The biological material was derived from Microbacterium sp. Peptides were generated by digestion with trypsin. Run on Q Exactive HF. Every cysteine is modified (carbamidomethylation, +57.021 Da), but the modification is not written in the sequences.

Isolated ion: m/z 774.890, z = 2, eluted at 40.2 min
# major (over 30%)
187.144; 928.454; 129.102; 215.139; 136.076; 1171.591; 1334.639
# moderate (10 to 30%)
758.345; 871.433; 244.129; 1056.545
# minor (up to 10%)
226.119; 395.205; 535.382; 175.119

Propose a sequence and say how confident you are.
TLYDKGLAYEGYR (very strong)

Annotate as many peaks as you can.
136.076 Imm-Y; 175.119 y(1); 187.144 a(2); 215.139 b(2); 244.129 int(DK); 395.205 y(3); 758.345 y(6); 871.433 y(7); 928.454 y(8); 1056.545 y(9); 1334.639 y(11)

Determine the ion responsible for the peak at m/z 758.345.
m/z: 758.345 | Ion: y(6) | Description: the last 6 residues (AYEGYR), charge 1+

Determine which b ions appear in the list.
b2.

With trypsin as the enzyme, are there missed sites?
1; cleavage was missed after K5.